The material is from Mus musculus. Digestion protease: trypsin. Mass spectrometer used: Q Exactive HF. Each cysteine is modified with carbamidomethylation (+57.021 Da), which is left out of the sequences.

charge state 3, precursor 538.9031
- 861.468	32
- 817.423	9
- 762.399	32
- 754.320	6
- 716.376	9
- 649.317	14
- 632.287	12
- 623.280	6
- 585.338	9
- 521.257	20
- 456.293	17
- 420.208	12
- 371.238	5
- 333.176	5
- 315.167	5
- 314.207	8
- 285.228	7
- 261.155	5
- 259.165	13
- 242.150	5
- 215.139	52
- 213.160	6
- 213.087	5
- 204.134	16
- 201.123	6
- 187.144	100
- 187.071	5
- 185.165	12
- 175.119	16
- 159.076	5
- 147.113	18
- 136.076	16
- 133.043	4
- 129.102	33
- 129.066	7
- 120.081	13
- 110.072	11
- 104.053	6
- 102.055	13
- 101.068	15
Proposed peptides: {"EQDVQSTFQEM[+15.9949]EK": "weak"}
Neutral mass: 1613.687 Da
Matched peaks: 102.055: a1, 104.053: imm M, 120.081: imm F, 129.102: y1-H2O, 147.113: y1
Further peaks fit a co-eluting peptide: TLVLQTSEGK (2+, m/z 538.30): 204.134: y2, 215.139: b2, 314.207: b3, 333.176: y3, 420.208: y4, 521.257: y5, 649.317: y6, 762.399: y7, 861.468: y8